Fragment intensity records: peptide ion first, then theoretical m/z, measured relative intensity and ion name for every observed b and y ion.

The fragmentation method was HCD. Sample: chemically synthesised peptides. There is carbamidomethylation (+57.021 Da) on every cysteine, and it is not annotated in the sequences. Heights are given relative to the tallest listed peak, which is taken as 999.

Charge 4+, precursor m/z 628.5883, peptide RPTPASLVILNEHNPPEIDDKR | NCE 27
• mz 175.119, I 97, annotation y1
• mz 267.138, I 64, annotation y4++
• mz 303.214, I 193, annotation y2
• mz 323.680, I 97, annotation y5++
• mz 362.211, I 129, annotation b7++
• mz 411.745, I 226, annotation b8++
• mz 468.287, I 97, annotation b9++
• mz 485.254, I 97, annotation y8++
• mz 523.299, I 64, annotation b5
• mz 526.262, I 129, annotation y13+++
• mz 533.268, I 97, annotation y4
• mz 563.957, I 193, annotation y14+++
• mz 596.979, I 129, annotation y15+++
• mz 610.331, I 451, annotation b6
• mz 610.805, I 97, annotation y10++
• mz 634.674, I 32, annotation y16+++
• mz 646.352, I 97, annotation y5
• mz 723.415, I 741, annotation b7
• mz 732.347, I 451, annotation y12++
• mz 771.923, I 226, annotation b14++
• mz 775.394, I 129, annotation y6
• mz 788.889, I 999, annotation y13++
• mz 820.449, I 64, annotation b15++
• mz 822.483, I 516, annotation b8
• mz 845.431, I 967, annotation y14++
• mz 872.447, I 97, annotation y7
• mz 894.966, I 419, annotation y15++
• mz 933.497, I 129, annotation b17++
• mz 935.567, I 129, annotation b9
• mz 951.508, I 64, annotation y16++
• mz 969.500, I 290, annotation y8
• mz 1083.543, I 64, annotation y9

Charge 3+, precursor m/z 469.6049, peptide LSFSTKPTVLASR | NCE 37
• mz 175.119, I 80, annotation y1
• mz 201.123, I 100, annotation b2
• mz 262.151, I 40, annotation y2
• mz 333.188, I 110, annotation y3
• mz 372.224, I 50, annotation y7++
• mz 436.272, I 40, annotation y8++
• mz 446.272, I 160, annotation y4
• mz 530.311, I 30, annotation y10++
• mz 545.341, I 60, annotation y5
• mz 603.846, I 10, annotation y11++
• mz 646.388, I 90, annotation y6
• mz 743.441, I 999, annotation y7
• mz 871.536, I 60, annotation y8
• mz 972.584, I 40, annotation y9
• mz 1059.616, I 40, annotation y10

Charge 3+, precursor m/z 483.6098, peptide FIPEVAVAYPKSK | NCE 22
• mz 261.160, I 110, annotation b2
• mz 459.293, I 30, annotation y4
• mz 594.835, I 999, annotation y11++
• mz 622.356, I 20, annotation y5
• mz 693.393, I 30, annotation y6
• mz 792.461, I 10, annotation y7
• mz 863.499, I 20, annotation y8
• mz 962.567, I 20, annotation y9